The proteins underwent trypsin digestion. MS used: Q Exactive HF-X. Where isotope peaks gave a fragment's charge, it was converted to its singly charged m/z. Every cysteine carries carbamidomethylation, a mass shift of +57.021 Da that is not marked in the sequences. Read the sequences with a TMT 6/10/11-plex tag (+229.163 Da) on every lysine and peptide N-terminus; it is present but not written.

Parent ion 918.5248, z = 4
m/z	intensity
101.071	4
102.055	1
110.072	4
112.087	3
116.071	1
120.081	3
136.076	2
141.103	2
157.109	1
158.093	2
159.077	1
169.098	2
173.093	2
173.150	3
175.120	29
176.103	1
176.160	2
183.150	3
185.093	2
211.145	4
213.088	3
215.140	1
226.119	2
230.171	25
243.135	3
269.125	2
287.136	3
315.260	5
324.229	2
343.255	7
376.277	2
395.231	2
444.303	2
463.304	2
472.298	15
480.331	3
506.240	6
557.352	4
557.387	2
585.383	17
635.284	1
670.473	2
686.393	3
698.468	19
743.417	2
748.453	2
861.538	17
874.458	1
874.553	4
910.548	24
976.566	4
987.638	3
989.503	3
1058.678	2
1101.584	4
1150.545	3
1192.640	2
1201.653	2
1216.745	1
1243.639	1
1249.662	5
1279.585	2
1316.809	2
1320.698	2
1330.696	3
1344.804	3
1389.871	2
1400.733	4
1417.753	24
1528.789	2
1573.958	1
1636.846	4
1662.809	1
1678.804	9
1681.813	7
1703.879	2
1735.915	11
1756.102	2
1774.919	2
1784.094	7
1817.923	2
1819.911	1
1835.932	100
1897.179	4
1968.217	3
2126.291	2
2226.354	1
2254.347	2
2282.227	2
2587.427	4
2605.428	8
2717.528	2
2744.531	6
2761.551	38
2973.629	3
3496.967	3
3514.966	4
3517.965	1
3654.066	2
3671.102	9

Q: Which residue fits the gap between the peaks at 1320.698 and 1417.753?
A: Between the peaks lies a gap of 97.055, matching proline (P), for which the residue mass is 97.053.

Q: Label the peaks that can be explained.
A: y24 2761.551; y1 175.120; cleaved tag 230.171; y11 1417.753; b6 910.548; b4 698.468; y5 861.538; b3 585.383; b2 472.298; p 3671.102; b1 343.255; b14 1784.094; y24-NH3 2744.531; y9 1249.662; a1 315.260; y6 976.566; b15 1897.179; y11-NH3 1400.733; LP internal 211.145; imm. Q 101.071; PD internal 213.088; LP-CO internal 183.150; TGQ internal 287.136; b29 3496.967; b16 1968.217; PLLR internal 480.331; y26 2973.629; imm. R-NH3 112.087; EL internal 243.135; b19 2254.347; b18 2126.291; a3 557.387; y20 2282.227; y1-NH3 158.093; y10 1320.698; y4 748.453; y14 1703.879; QP internal 226.119; PSPL internal 395.231; PA internal 169.098; PA-CO internal 141.103; AT internal 173.093; a2 444.303; a14 1756.102; PS internal 185.093; b10 1389.871; LLP internal 324.229; a4 670.473; y12-NH3 1528.789; y15 1774.919; y8 1192.640; TGQ-H2O internal 269.125; a19 2226.354; TG internal 159.077; b12 1573.958; LT internal 215.140; imm. E 102.055; y1-H2O 157.109

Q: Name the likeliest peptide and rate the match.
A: {"LELLPDPLLRPSPLLATGQPAGSEDLTKDR": "99%"}

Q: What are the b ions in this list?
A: b1, b2, b3, b4, b6, b10, b12, b14, b15, b16, b18, b19 and b29.

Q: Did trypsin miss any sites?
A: 1 found, after K28.

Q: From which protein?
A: Nuclear receptor corepressor 2 (NCOR2, Q9Y618), residues 110 to 139.

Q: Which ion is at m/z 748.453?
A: The m/z 748.453 peak is y4, meaning the last 4 residues (TKDR), charge 1+.